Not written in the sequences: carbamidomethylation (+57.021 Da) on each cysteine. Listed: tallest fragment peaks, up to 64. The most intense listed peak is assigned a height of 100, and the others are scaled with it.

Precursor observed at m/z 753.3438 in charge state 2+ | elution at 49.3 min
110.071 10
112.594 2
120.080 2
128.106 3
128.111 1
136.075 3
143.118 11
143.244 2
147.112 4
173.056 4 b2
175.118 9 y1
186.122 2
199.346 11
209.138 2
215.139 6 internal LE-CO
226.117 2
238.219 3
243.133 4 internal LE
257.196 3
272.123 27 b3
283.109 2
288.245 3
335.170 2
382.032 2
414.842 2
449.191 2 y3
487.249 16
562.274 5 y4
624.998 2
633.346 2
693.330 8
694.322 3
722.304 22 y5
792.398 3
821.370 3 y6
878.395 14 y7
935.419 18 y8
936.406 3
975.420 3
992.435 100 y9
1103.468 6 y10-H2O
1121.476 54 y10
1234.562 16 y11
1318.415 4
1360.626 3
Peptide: DGVLEGGGVCLNCR, near certain, 99%
Molecular formula: C59H100N20O22S2
Calculated monoisotopic mass: 1504.6762 Da
Explained intensity: 71%
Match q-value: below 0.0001
Protein: Laminin subunit alpha-1 (A0A5K4FDV5)
Residues whose order the peaks leave open: D1-G2, N12-C13

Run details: Material from Schistosoma mansoni was analysed. Digested with trypsin. Acquisition instrument: Q Exactive HF.